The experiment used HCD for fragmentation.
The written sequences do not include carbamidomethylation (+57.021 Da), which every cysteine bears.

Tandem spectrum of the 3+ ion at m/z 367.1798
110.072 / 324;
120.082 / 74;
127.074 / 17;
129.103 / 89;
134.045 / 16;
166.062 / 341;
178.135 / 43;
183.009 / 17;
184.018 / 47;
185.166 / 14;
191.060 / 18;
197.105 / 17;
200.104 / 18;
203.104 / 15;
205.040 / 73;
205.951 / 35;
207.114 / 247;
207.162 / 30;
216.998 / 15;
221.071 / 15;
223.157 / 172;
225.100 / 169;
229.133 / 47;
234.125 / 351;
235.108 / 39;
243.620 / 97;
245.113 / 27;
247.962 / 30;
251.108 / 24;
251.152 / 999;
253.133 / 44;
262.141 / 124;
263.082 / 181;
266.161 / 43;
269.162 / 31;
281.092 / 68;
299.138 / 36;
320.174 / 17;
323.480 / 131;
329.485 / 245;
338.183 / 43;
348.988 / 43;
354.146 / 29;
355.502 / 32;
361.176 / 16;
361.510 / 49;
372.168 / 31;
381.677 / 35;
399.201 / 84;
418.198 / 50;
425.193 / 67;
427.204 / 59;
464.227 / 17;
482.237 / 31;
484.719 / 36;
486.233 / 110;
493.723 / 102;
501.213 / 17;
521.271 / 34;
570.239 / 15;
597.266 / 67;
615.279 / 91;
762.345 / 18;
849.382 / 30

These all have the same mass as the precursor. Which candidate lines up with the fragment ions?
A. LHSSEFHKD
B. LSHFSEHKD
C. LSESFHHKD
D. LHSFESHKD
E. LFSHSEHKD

Answer: D

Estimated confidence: 99%
Peak assignments: 134.045 [y1], 262.141 [y2], 399.201 [y3], 200.104 [y3²⁺], 486.233 [y4], 243.620 [y4²⁺], 615.279 [y5], 762.345 [y6], 381.677 [y6²⁺], 849.382 [y7], 425.193 [y7²⁺], 493.723 [y8²⁺], 329.485 [y8³⁺], 251.152 [b2], 338.183 [b3], 245.113 [y2-NH3], 235.108 [y4-NH3²⁺], 597.266 [y5-H2O], 299.138 [y5-H2O²⁺], 484.719 [y8-H2O²⁺], 320.174 [b3-H2O], 234.125 [b4-H2O²⁺], 223.157 [a2], 361.176 [parent-H2O³⁺], 197.105 [int. HS-CO], 225.100 [int. HS], 266.161 [int. HK], 372.168 [int. HSF], 482.237 [int. ESHK], 501.213 [int. HSFE], 110.072 [imm H], 120.082 [imm F]